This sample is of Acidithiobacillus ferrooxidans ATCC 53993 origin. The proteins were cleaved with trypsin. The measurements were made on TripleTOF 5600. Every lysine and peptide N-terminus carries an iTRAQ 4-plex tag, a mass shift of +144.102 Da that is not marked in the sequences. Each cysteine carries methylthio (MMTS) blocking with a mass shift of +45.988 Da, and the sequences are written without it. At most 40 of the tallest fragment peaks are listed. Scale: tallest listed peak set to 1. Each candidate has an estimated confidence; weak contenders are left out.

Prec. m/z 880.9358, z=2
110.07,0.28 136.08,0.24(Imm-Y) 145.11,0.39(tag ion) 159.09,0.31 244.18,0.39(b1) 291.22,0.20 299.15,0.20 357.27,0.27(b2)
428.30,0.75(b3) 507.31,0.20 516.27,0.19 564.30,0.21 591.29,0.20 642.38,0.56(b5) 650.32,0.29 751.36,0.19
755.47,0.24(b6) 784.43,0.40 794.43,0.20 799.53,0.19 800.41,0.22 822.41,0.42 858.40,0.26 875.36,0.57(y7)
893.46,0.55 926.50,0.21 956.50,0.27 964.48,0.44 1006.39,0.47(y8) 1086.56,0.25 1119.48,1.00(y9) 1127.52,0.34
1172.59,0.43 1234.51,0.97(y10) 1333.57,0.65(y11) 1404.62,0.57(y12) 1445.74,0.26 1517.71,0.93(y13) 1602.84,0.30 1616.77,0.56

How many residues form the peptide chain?
Length: 14 residues.

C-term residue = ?
Arginine [R].

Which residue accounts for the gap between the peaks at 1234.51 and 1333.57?
That is a gap of 99.06, so it matches valine (V) (residue mass 99.07).

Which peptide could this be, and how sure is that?
VLAVDLMGPYYCAR
Confidence: very strong, 99%

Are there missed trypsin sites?
It has none.

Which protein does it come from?
SDR family NAD(P)-dependent oxidoreductase (DN052_14700, A0A2W1KBA0), residues 114 to 127.

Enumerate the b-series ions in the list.
b1, b2, b3, b5 and b6.